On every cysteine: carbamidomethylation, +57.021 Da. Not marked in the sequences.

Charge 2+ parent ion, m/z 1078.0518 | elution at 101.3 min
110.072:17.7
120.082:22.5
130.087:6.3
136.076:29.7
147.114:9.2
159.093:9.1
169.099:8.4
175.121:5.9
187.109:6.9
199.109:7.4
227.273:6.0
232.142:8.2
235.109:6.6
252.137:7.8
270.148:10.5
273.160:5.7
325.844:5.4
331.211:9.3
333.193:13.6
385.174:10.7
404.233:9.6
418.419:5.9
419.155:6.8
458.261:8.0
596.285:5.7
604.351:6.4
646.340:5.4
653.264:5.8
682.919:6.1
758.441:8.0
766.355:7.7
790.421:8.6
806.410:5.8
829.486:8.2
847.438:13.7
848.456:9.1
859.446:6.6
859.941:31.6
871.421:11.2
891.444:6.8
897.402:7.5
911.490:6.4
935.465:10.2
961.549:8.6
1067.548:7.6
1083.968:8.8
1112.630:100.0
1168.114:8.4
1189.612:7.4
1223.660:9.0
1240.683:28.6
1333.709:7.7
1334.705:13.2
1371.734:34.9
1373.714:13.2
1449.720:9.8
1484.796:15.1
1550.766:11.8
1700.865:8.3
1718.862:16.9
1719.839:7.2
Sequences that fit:
#1 YGSFSEIMQPWAQTVVVGR (90%)
Monoisotopic mass: 2154.0568 Da; Error: +15.0 ppm; Explained intensity: 45%; Bond coverage: 10 of 18; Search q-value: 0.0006; Taxon: Homo sapiens; Stretches of unproven order: Y1-F4, S5-E6, P10-W11, Q13-V16
Identified fragments:
mz,ion
120.082,imm. F
136.076,imm. Y
159.093,imm. W
175.121,y1
232.142,y2
235.109,internal SF
331.211,y3
653.264,b6-H2O
758.441,y7
766.355,b7-H2O
829.486,y8
897.402,b8-H2O
1112.630,y10
1223.660,y11-NH3
1240.683,y11
1371.734,y12
1484.796,y13
1700.865,y15

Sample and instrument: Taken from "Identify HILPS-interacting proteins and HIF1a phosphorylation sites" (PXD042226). Species: Homo sapiens. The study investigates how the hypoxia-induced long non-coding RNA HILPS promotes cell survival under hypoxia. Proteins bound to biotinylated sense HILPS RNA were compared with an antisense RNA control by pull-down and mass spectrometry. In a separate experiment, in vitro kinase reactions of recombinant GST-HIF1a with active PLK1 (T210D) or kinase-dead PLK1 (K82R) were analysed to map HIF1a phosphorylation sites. Conditions of this sample: material: RNA pull-down eluate; treatment: bait: biotinylated antisense HILPS RNA (control). Proteolytic enzyme: trypsin. Recorded with HCD fragmentation (instrument: Q Exactive).